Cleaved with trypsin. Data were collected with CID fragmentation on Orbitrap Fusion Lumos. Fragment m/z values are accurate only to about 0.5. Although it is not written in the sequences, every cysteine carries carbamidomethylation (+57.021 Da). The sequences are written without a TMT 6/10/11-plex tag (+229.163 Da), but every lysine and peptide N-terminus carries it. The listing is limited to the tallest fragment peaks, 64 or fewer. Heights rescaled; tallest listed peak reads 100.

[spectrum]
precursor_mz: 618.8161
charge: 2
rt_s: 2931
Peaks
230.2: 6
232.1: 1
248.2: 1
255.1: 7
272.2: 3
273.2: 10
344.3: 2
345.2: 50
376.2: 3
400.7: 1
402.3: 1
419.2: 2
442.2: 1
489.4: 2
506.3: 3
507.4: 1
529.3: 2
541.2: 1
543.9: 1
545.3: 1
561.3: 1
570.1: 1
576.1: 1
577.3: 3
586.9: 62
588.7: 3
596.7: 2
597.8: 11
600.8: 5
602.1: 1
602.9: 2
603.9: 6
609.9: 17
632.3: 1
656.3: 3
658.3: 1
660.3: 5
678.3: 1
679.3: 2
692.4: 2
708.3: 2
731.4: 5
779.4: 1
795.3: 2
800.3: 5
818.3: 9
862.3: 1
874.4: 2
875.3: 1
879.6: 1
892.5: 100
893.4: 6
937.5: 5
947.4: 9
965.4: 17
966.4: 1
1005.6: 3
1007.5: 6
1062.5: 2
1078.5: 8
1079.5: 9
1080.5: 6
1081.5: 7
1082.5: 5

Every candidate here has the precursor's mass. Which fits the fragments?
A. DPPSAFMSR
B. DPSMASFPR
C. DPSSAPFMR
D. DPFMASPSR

B; DPSMASFPR. Count of matched b and y ions: 5 for A, 15 for B, 7 for C and 5 for D.

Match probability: 99%
Peak labels:
272.2,y(2)
419.2,y(3)
506.3,y(4)
577.3,y(5)
892.5,y(8)
345.2,b(1)
660.3,b(4)
731.4,b(5)
818.3,b(6)
965.4,b(7)
1062.5,b(8)
255.1,y(2)-NH3
874.4,y(8)-H2O
800.3,b(6)-H2O
947.4,b(7)-H2O
937.5,a(7)
609.9,precursor-H2O++
507.4,y(4) 13C
875.3,y(8)-H2O 13C
893.4,y(8) 13C
966.4,b(7) 13C